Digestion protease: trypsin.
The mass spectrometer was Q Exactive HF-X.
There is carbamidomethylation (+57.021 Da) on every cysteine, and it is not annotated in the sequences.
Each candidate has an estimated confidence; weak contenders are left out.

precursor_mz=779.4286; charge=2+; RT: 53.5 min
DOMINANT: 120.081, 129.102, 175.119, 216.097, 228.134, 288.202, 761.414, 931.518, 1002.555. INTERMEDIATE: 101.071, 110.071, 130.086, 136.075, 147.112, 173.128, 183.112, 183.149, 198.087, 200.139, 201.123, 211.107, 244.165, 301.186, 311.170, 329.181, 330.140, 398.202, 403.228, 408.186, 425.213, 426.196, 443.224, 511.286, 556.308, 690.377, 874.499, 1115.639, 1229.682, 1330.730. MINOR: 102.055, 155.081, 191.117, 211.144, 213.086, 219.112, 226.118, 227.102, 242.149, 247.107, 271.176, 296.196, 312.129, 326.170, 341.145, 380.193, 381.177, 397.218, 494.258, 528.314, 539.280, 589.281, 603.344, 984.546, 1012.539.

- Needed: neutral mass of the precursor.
  By the relation M = (m/z − 1.00728) × 2, M is 1556.843 Da.

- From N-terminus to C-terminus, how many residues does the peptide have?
  Length: 15 residues.

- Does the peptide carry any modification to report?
  None to report.

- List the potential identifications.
  LNTNIAGLASTVDIR [confident, 99%]

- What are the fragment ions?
  173.128 (internal TV-CO), 175.119 (y1+), 183.112 (internal TV-H2O), 198.087 (internal NT-H2O), 200.139 (a2+), 201.123 (internal TV), 211.107 (b2-NH3+), 216.097 (internal NT), 228.134 (b2+), 242.149 (internal IAG), 271.176 (y2-NH3+), 288.202 (y2+), 301.186 (a3+), 311.170 (b3-H2O+), 312.129 (internal NTN-H2O), 329.181 (b3+), 330.140 (internal NTN), 403.228 (y3+), 425.213 (b4-H2O+), 426.196 (b4-NH3+), 443.224 (b4+), 528.314 (a5+), 539.280 (b5-NH3+), 556.308 (b5+), 603.344 (y5+), 690.377 (y6+), 761.414 (y7+), 874.499 (y8+), 931.518 (y9+), 984.546 (y10-H2O+), 1002.555 (y10+), 1115.639 (y11+), 1229.682 (y12+), 1330.730 (y13+)

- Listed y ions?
  y1, y2, y3, y5, y6, y7, y8, y9, y10, y11, y12 and y13.

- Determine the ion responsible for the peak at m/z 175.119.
  The annotation at m/z 175.119 is y1+, which stands for the last residue (R), charge 1+.

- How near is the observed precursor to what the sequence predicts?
  Computed m/z 779.4334, giving -6.1 ppm error.

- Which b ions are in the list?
  b2, b3, b4 and b5.